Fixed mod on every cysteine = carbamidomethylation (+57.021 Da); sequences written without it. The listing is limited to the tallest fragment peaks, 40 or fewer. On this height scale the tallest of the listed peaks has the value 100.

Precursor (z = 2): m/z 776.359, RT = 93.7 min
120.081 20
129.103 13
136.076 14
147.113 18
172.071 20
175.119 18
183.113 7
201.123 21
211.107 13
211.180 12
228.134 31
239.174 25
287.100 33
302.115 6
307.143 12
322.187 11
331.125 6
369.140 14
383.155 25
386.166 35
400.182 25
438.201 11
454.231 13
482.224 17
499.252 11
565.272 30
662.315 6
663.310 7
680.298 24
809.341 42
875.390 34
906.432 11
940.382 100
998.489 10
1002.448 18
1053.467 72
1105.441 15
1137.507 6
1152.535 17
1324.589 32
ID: INGDVIMEDFNER [very high, 99%]
Modified residues: none; Cleavages seen: 8 of 12; From protein: Nucleosome-remodeling factor subunit BPTF (BPTF, Q12830); Stretches of unproven order: I1-N2, G3-D4, F10-E12
Marked peaks:
120.081 20 Imm-F
129.103 13 ?
136.076 14 ?
147.113 18 ?
172.071 20 int. NG
175.119 18 y1+
183.113 7 ?
201.123 21 ?
211.107 13 b2-NH3+
211.180 12 ?
228.134 31 b2+
239.174 25 ?
287.100 33 int. NGD
302.115 6 ?
307.143 12 ?
322.187 11 ?
331.125 6 ?
369.140 14 ?
383.155 25 b4-NH3+
386.166 35 int. NGDV
400.182 25 b4+
438.201 11 ?
454.231 13 ?
482.224 17 b5-NH3+
499.252 11 b5+
565.272 30 y4+
662.315 6 ?
663.310 7 ?
680.298 24 y5+
809.341 42 y6+
875.390 34 ?
906.432 11 ?
940.382 100 y7+
998.489 10 ?
1002.448 18 ?
1053.467 72 y8+
1105.441 15 ?
1137.507 6 ?
1152.535 17 y9+
1324.589 32 y11+

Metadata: Sample origin: Homo sapiens. Fragmentation = HCD.